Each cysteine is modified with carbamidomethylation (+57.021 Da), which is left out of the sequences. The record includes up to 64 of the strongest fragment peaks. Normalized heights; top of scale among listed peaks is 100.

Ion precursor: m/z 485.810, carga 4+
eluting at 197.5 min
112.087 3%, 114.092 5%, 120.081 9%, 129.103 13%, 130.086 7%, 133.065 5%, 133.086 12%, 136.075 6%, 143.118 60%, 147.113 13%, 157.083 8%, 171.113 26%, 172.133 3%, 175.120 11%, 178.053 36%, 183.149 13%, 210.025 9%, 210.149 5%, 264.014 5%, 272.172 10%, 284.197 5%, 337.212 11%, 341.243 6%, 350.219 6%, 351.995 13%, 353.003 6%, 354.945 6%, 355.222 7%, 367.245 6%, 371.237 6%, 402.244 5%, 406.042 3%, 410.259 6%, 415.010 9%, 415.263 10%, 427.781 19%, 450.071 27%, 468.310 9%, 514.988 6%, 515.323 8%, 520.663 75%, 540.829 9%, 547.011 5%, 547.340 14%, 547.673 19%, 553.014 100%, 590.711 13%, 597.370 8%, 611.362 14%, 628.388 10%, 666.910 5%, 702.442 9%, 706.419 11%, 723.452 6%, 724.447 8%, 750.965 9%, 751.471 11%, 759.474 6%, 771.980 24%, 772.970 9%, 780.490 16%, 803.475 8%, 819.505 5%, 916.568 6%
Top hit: GLLPPLRIPELLSLRPR (prob. 99%)
Share of listed intensity explained: 54% | Taxon: Homo sapiens | Neutral mass: 1939.211 Da | Residues the ladder does not order: G1-L2, P5-R7, P9-E10, S13-R15
Peak labels: 112.09 Imm-R-NH3, 143.12 a2, 171.11 b2, 175.12 y1, 272.17 y2, 284.20 b3, 367.25 internal PLR, 371.24 y6^2, 410.26 y3-H2O, 415.01 y14^4, 415.26 y14^4 13C, 427.78 y7^2, 520.66 y13^3, 540.83 y9^2, 553.01 y14^3, 590.71 y15^3, 597.37 y10^2, 611.36 y5-NH3, 628.39 y5, 666.91 y11-NH3^2, 724.45 y6-NH3, 771.98 y13-NH3^2, 780.49 y13^2

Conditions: The sample derives from Homo sapiens. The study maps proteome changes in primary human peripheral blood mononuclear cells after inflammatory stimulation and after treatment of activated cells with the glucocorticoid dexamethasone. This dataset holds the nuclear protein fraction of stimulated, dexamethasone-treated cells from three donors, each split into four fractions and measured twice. Conditions of this sample: material: peripheral blood mononuclear cells; treatment: inflammatory stimulation plus dexamethasone; extract: nuclear proteins; method: Q Exactive LC-MS/MS. The peptides result from digestion with trypsin. Precursor fragmentation: HCD.